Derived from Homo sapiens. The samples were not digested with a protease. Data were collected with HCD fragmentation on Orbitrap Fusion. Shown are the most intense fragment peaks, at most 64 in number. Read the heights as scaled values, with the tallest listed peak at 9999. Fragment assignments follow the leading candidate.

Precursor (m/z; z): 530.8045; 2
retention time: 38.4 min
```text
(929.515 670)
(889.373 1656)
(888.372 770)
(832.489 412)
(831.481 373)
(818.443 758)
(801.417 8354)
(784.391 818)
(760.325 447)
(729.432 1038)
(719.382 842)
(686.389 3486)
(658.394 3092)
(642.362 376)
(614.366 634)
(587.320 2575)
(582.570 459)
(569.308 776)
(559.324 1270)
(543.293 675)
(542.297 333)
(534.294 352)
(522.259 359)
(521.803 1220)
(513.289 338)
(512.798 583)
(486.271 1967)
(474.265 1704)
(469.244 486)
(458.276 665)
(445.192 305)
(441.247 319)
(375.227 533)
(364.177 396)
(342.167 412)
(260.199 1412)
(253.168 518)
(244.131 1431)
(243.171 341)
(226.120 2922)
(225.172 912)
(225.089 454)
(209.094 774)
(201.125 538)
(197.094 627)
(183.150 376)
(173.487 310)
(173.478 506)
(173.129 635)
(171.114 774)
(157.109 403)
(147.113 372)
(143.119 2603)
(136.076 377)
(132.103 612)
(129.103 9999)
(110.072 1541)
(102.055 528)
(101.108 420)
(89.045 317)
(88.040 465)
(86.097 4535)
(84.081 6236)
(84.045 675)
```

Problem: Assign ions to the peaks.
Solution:
  132.103 y1 +L
  260.199 y2 +K
  375.227 y3 +D
  486.271 b4
  587.320 b5 +T
  686.389 b6 +V
  801.417 b7 +D
  929.515 b8 +K
  243.171 y2-NH3
  253.168 b2-NH3
  469.244 b4-NH3
  569.308 b5-H2O
  784.391 b7-NH3
  458.276 a4
  559.324 a5
  658.394 a6
  521.803 precursor-H2O++
  84.045 imm. E-H2O
  84.081 imm. K-NH3
  86.097 imm. L/I
  88.040 imm. D
  101.108 imm. K
  102.055 imm. E

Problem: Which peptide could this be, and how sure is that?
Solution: RLSETVDKL - almost certain

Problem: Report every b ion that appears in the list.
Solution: b4, b5, b6, b7 and b8.

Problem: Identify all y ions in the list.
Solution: y1, y2 and y3.

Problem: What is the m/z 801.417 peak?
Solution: m/z 801.417 is assigned as b7, that is, the first 7 residues (RLSETVD), charge 1+.